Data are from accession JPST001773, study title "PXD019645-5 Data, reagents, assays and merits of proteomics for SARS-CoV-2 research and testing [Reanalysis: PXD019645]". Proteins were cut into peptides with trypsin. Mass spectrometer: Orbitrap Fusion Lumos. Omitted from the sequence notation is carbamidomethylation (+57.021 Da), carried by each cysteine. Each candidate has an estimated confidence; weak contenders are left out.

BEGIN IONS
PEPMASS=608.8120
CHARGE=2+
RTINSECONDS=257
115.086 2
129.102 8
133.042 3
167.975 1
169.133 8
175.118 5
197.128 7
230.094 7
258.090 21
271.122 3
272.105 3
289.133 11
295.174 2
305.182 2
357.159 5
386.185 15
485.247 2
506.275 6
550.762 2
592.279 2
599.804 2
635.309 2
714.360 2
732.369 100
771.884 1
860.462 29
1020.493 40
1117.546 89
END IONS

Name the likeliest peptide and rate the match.
VPCKPETVMR
Certainty: secure
Next best: none close

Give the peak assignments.
133.042 → imm(C(cam))
169.133 → a2
175.118 → y1
197.128 → b2
230.094 → int. PC-CO
258.090 → int. PC
289.133 → y2-NH3
357.159 → b3
386.185 → int. PCK
485.247 → b4
506.275 → y4
550.762 → y9-NH3^2
599.804 → precursor-H2O^2
714.360 → y6-H2O
732.369 → y6
860.462 → y7
1020.493 → y8
1117.546 → y9